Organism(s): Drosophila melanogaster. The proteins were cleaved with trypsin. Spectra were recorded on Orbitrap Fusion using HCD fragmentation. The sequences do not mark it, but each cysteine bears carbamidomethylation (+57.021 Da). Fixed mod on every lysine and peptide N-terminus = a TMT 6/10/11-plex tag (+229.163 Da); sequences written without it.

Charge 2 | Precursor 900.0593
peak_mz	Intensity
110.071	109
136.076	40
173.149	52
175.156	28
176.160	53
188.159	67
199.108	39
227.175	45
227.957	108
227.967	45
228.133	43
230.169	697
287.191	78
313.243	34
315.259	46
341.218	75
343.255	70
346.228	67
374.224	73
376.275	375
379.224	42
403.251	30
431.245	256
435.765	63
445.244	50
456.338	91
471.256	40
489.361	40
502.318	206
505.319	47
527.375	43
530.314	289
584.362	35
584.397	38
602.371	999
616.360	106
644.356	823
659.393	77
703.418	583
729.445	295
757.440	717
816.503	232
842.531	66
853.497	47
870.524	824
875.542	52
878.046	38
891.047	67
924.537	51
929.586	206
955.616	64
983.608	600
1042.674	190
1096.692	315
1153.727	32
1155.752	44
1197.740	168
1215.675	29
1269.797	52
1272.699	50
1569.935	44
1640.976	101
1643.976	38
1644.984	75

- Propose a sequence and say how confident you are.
  #1 GSGVNILLITPEK [99%]

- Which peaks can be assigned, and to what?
  199.108 internal-TP; 227.175 internal-IL; 228.133 internal-NI; 230.169 tag ion; 287.191 b(1); 341.218 internal-NIL; 346.228 a(2); 374.224 b(2); 376.275 y(1); 403.251 a(3); 431.245 b(3); 502.318 a(4); 505.319 y(2); 530.314 b(4); 584.362 y(3)-H2O; 602.371 y(3); 616.360 a(5); 644.356 b(5); 703.418 y(4); 729.445 a(6); 757.440 b(6); 816.503 y(5); 842.531 a(7); 853.497 b(7)-NH3; 870.524 b(7); 891.047 prec-H2O 2+; 929.586 y(6); 955.616 a(8); 983.608 b(8); 1042.674 y(7); 1096.692 b(9); 1155.752 y(8); 1197.740 b(10); 1269.797 y(9)